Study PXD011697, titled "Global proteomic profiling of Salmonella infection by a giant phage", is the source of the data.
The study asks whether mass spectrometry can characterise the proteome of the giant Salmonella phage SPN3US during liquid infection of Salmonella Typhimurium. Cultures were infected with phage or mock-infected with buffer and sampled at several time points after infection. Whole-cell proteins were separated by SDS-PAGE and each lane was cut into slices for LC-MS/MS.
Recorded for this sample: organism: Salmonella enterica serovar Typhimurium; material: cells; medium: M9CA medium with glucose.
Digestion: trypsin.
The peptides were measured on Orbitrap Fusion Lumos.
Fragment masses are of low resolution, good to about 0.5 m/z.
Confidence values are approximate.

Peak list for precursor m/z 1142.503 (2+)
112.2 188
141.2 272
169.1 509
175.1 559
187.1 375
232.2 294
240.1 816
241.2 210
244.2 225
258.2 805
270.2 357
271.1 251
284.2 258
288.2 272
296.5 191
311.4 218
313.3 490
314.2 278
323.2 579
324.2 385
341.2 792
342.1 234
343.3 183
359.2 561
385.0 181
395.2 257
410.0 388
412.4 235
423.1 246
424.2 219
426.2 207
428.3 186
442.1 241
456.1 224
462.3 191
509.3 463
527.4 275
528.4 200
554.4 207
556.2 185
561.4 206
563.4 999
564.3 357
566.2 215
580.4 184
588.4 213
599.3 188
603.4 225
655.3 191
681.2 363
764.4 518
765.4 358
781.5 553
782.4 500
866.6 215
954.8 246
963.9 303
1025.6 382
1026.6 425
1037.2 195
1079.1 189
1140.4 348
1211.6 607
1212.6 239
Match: ADATPAATSSSIADEDW(diox)PAYGR - strong
Modified residues: dioxidation on W17 | Calculated mass: 2282.9927 Da | Measured neutral mass: 2282.991 Da | Order not shown by the fragments: A1-D2, A7-I12, A13-D14, E15-D16, P18-A19
Peak identities: y1 at 175.1, y2 at 232.2, y3 at 395.2, y5 at 563.4, y6 at 781.5, y8 at 1025.6, y10 at 1211.6, b2 at 187.1, b3 at 258.2, b4 at 359.2, b5 at 456.1, b6 at 527.4, b2-18 at 169.1, b3-18 at 240.1, b4-18 at 341.2, b6-18 at 509.3, b7-18 at 580.4, a5 at 428.3, y5 iso1 at 564.3, y10 iso1 at 1212.6